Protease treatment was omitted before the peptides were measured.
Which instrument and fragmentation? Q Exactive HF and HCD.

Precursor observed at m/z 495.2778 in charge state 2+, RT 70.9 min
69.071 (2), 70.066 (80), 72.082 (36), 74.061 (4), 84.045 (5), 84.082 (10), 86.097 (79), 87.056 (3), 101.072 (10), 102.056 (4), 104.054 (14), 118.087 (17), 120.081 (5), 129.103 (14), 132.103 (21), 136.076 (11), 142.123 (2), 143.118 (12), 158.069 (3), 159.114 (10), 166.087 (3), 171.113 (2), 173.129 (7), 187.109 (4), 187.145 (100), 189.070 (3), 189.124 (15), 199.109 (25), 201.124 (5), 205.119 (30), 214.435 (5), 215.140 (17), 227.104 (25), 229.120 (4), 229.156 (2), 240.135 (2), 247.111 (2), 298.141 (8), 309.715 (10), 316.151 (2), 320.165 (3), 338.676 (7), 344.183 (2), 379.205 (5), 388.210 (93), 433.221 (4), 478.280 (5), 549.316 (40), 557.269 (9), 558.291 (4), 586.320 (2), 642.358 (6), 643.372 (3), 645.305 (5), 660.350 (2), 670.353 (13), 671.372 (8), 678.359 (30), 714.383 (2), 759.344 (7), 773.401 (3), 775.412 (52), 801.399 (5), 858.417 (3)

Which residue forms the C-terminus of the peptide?
The residue is valine (V).

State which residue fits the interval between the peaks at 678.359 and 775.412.
Measured gap 97.053 versus residue mass 97.053: a match to proline (P).

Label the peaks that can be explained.
118.09 [y1], 478.28 [y4], 549.32 [y5], 678.36 [y6], 775.41 [y7], 388.21 [y7²⁺], 215.14 [b2], 660.35 [y6-H2O], 379.21 [y7-H2O²⁺], 74.06 [a1], 187.15 [a2], 199.11 [PE-CO internal], 227.10 [PE internal], 298.14 [PEA internal], 70.07 [immonium P], 72.08 [immonium V], 84.05 [immonium E-H2O], 86.10 [immonium L/I], 102.06 [immonium E], 120.08 [immonium F]

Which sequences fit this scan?
TIPEAFRGV (confident)